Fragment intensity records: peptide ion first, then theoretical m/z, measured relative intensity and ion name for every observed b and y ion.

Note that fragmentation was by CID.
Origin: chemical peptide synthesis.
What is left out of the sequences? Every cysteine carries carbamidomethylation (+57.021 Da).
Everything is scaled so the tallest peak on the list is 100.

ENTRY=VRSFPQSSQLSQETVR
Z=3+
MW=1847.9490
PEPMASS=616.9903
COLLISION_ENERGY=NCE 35
1217.627=1 [b11]
1134.575=2 [y10]
1130.595=5 [b10]
1047.543=2 [y9]
1017.511=11 [b9]
960.511=11 [y8]
889.453=7 [b8]
875.448=1 [y15(2+)]
837.926=33 [b15(2+)]
832.452=42 [y7]
802.421=9 [b7]
797.397=3 [y14(2+)]
788.392=27 [b14(2+)]
737.868=24 [b13(2+)]
719.368=86 [y6]
715.389=13 [b6]
680.347=13 [y12(2+)]
673.347=26 [b12(2+)]
632.336=26 [y5]
609.317=17 [b11(2+)]
587.330=1 [b5]
567.791=8 [y10(2+)]
565.801=100 [b10(2+)]
524.275=9 [y9(2+)]
509.259=47 [b9(2+)]
504.278=23 [y4]
490.277=14 [b4]
480.759=6 [y8(2+)]
445.230=9 [b8(2+)]
416.730=7 [y7(2+)]
401.714=9 [b7(2+)]
375.235=15 [y3]
360.188=4 [y6(2+)]
358.198=5 [b6(2+)]
343.209=2 [b3]
316.672=1 [y5(2+)]
274.187=10 [y2]
256.177=1 [b2]
175.119=2 [y1]

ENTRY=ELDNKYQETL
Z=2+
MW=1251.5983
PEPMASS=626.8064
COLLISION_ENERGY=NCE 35
1121.511=5 [b9]
1020.463=46 [b8]
1010.479=33 [y8]
895.452=13 [y7]
891.421=34 [b7]
781.409=13 [y6]
763.362=14 [b6]
653.314=26 [y5]
600.299=76 [b5]
562.285=4 [y9(2+)]
561.259=100 [b9(2+)]
510.735=12 [b8(2+)]
505.743=9 [y8(2+)]
490.251=17 [y4]
472.204=13 [b4]
362.192=20 [y3]
358.161=5 [b3]
243.134=7 [b2]
233.150=43 [y2]

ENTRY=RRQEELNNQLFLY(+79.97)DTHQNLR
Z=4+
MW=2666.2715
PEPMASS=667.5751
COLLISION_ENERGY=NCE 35
1386.620=3 [y10]
1239.552=4 [y9]
1126.468=8 [y8]
1069.494=3 [b16(2+)]
1049.491=2 [y16(2+)]
1040.523=7 [b8]
1000.965=10 [b15(2+)]
984.970=5 [y15(2+)]
950.441=100 [b14(2+)]
928.428=2 [y14(2+)]
926.480=2 [b7]
892.928=12 [b13(2+)]
883.438=9 [y7]
871.406=5 [y13(2+)]
837.731=2 [y19(3+)]
831.727=4 [b19(3+)]
814.385=1 [y12(2+)]
812.437=2 [b6]
794.033=17 [b18(3+)]
785.697=3 [y18(3+)]
771.413=38 [b12(2+)]
768.411=7 [y6]
756.018=12 [b17(3+)]
750.356=13 [y11(2+)]
743.011=1 [y17(3+)]
714.871=65 [b11(2+)]
713.332=10 [b16(3+)]
699.353=3 [b5]
693.814=15 [y10(2+)]
656.982=5 [y15(3+)]
641.337=60 [b10(2+)]
633.963=6 [b14(3+)]
620.280=17 [y9(2+)]
619.288=6 [y14(3+)]
595.621=1 [b13(3+)]
584.794=43 [b9(2+)]
581.273=2 [y13(3+)]
570.311=7 [b4]
563.737=9 [y8(2+)]
543.259=1 [y12(3+)]
530.305=53 [y4]
520.765=7 [b8(2+)]
514.611=4 [b12(3+)]
500.573=1 [y11(3+)]
463.744=11 [b7(2+)]
442.223=4 [y7(2+)]
441.268=2 [b3]
427.893=1 [b10(3+)]
406.722=16 [b6(2+)]
402.246=12 [y3]
390.199=4 [b9(3+)]
384.709=56 [y6(2+)]
376.161=9 [y8(3+)]
350.180=11 [b5(2+)]
347.513=3 [b8(3+)]
334.185=17 [y5(2+)]
313.210=2 [b2]
288.203=4 [y2]
285.659=6 [b4(2+)]
271.484=4 [b6(3+)]
265.656=1 [y4(2+)]
221.138=2 [b3(2+)]

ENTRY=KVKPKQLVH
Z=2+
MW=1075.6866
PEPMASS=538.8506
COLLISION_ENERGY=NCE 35
948.599=11 [y8]
921.624=100 [b8]
849.531=29 [y7]
822.556=11 [b7]
721.436=87 [y6]
709.472=6 [b6]
624.383=3 [y5]
581.413=3 [b5]
496.288=12 [y4]
474.803=49 [y8(2+)]
461.316=12 [b8(2+)]
453.318=15 [b4]
425.269=47 [y7(2+)]
411.782=3 [b7(2+)]
368.229=4 [y3]
361.221=2 [y6(2+)]
356.266=15 [b3]
355.240=4 [b6(2+)]
312.695=2 [y5(2+)]
291.210=2 [b5(2+)]
255.145=9 [y2]
228.171=12 [b2]
227.163=8 [b4(2+)]
156.077=19 [y1]

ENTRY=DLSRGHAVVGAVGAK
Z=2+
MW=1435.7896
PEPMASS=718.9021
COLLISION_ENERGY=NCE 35
1290.691=9 [b14]
1219.654=5 [b13]
1208.686=2 [y13]
1162.633=23 [b12]
1063.564=21 [b11]
992.527=8 [b10]
965.553=10 [y11]
935.506=27 [b9]
908.531=9 [y10]
836.437=28 [b8]
771.472=8 [y9]
737.369=13 [b7]
700.435=40 [y8]
666.332=8 [b6]
661.389=100 [y14(2+)]
645.849=15 [b14(2+)]
610.331=28 [b13(2+)]
604.847=10 [y13(2+)]
601.367=23 [y7]
581.820=13 [b12(2+)]
561.331=17 [y12(2+)]
532.286=42 [b11(2+)]
529.273=4 [b5]
502.298=22 [y6]
496.767=40 [b10(2+)]
483.280=5 [y11(2+)]
472.251=5 [b4]
468.257=10 [b9(2+)]
454.769=3 [y10(2+)]
445.277=4 [y5]
418.722=14 [b8(2+)]
386.240=2 [y9(2+)]
374.240=8 [y4]
369.188=8 [b7(2+)]
275.171=17 [y3]
229.118=2 [b2]
218.150=1 [y2]

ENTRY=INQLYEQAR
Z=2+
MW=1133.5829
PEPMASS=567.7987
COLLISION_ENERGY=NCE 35
1021.506=4 [y8]
960.479=6 [b8]
907.463=45 [y7]
889.441=6 [b7]
779.405=55 [y6]
761.383=7 [b6]
666.321=100 [y5]
632.340=15 [b5]
511.257=21 [y8(2+)]
503.257=53 [y4]
469.277=28 [b4]
454.235=20 [y7(2+)]
374.215=16 [y3]
356.193=33 [b3]
333.664=2 [y5(2+)]
246.156=9 [y2]
228.134=14 [b2]
175.119=3 [y1]